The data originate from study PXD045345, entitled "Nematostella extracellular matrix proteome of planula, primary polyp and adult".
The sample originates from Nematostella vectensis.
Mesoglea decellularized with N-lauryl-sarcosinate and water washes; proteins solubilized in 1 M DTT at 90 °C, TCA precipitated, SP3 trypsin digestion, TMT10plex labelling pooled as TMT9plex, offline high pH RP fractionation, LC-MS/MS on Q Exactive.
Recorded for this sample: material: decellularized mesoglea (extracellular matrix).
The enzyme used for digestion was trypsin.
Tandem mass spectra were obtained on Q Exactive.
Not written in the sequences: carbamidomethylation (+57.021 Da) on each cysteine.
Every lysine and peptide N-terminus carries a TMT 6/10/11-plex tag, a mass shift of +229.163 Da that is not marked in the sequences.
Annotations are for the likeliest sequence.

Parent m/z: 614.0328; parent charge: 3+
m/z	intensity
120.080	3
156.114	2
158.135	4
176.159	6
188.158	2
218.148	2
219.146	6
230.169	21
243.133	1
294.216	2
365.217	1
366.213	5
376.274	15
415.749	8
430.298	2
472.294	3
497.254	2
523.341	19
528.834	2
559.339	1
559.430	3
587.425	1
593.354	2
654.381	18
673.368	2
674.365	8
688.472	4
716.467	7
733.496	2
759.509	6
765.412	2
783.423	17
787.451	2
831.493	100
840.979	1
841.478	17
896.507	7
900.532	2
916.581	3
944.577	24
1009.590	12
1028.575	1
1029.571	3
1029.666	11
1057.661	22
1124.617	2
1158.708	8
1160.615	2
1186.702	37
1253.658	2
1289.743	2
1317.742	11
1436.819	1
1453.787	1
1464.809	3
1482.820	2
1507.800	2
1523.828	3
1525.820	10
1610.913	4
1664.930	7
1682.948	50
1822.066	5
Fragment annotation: 376.27 y1 +K, 523.34 y2 +F, 654.38 y3 +M, 783.42 y4 +E, 896.51 y5 +L, 1009.59 y6 +L, 1124.62 y7 +D, 1253.66 y8 +E, 587.43 b1 +K, 294.22 b1^2+, 716.47 b2 +E, 831.49 b3 +D, 944.58 b4 +L, 1057.66 b5 +L, 1186.70 b6 +E, 1317.74 b7 +M, 1464.81 b8 +F, 765.41 y4-H2O, 559.43 a1, 688.47 a2, 916.58 a4, 1029.67 a5, 1158.71 a6, 1289.74 a7, 1436.82 a8, 243.13 internal-LE, 120.08 imm. F, 230.17 intact tag
Best match: KEDLLEMFK (confident)
Mods: only the fixed ones; Formula: C76[13C]12H145N14[15N]3O22S; Error: -1.0 ppm; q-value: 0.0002; Protein: threonine--tRNA ligase (NEMVEDRAFT_v1g219591, A7SYN6); Residues: 59-67; Organism: Nematostella vectensis; Measured neutral mass: 1839.077 Da; Order not fixed by the main ion series: none